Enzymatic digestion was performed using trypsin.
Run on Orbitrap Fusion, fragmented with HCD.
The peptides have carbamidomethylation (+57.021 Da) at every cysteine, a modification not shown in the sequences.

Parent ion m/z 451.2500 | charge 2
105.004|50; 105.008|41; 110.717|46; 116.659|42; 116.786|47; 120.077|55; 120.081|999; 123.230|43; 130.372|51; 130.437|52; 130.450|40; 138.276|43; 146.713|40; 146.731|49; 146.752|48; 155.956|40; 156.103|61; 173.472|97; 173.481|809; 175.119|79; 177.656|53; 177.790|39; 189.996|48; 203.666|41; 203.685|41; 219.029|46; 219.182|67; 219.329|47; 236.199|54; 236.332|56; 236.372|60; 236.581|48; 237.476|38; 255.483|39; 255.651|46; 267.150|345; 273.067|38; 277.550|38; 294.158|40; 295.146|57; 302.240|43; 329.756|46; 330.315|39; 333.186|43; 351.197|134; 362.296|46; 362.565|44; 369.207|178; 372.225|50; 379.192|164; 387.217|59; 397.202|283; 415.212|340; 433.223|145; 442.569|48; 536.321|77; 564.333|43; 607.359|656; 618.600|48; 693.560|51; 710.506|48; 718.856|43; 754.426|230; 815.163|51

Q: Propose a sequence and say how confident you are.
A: {"FFAFTLR": "95%"}

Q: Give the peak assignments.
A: immonium F = 120.081; y1 = 175.119; a2 = 267.150; b2 = 295.146; y6-NH3++ = 369.207; y3-NH3 = 372.225; y4 = 536.321; y5 = 607.359; y6 = 754.426

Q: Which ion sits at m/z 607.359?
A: The ion y5 accounts for m/z 607.359: the last 5 residues (AFTLR), charge 1+.